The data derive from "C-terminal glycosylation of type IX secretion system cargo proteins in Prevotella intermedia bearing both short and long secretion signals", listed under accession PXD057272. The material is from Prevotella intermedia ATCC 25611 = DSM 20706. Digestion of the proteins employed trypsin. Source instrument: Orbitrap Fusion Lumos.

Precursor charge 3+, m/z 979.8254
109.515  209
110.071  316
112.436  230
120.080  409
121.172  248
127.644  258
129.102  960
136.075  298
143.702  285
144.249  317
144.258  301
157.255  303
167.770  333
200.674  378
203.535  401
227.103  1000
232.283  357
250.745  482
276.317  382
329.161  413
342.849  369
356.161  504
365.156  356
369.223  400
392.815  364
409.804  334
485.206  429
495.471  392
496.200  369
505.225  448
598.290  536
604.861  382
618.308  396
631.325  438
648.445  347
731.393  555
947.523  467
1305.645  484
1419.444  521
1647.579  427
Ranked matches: {"(pyro)-QFPELLEHKGEDLIVTDGTTLLGADDK": 0.90}
Formula: C130H205N31O46
Protein's organism: Prevotella intermedia
Stretches of unproven order: Q1-P3, L6-I14, V15-T20, G23-K27
Peaks accounted for: y5 (505.225) | y6 (618.308) | y7 (731.393) | y13 (1305.645) | b3 (356.161) | b4 (485.206) | b5 (598.290) | y1-18 (129.102) | imm. H (110.071) | imm. F (120.080)